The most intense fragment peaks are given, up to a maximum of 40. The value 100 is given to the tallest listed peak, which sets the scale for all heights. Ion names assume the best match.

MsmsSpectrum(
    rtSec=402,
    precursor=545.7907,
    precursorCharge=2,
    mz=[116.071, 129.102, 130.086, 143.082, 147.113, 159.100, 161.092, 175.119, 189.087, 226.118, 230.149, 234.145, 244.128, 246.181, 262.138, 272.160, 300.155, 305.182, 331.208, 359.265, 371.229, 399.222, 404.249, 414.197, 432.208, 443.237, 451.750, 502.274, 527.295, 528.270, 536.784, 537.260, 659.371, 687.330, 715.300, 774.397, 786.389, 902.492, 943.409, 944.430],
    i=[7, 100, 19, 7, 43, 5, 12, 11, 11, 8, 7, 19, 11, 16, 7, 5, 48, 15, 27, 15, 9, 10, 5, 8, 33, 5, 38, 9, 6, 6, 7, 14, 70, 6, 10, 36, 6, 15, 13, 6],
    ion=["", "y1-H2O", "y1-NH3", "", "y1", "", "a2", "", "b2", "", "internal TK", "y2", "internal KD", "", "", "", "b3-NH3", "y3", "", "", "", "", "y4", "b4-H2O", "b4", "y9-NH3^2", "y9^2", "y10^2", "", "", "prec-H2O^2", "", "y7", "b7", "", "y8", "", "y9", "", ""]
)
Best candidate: STKDPSAVASK
Reliability: 99%
Close rivals: -
Modified residues: none
Error: +0.2 ppm
Protein: HTH La-type RNA-binding domain-containing protein (AXG93_3932s1120, A0A176VHF9)
Species: Marchantia polymorpha
Observed mass: 1089.567 Da

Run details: The sample was obtained from Marchantia polymorpha. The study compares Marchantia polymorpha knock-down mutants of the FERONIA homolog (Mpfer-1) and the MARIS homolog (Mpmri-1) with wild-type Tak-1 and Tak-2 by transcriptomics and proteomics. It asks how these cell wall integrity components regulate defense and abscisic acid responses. Experimental condition: run type: fraction series; material: thallus with rhizoids; pooled conditions: Tak-1, Tak-2, Mpfer-1, Mpmri-1; extract: strong cation exchange fractionation; fraction: SCX fraction 5. Proteins were proteolysed with trypsin. MS2 spectra: HCD, acquired on Q Exactive Plus.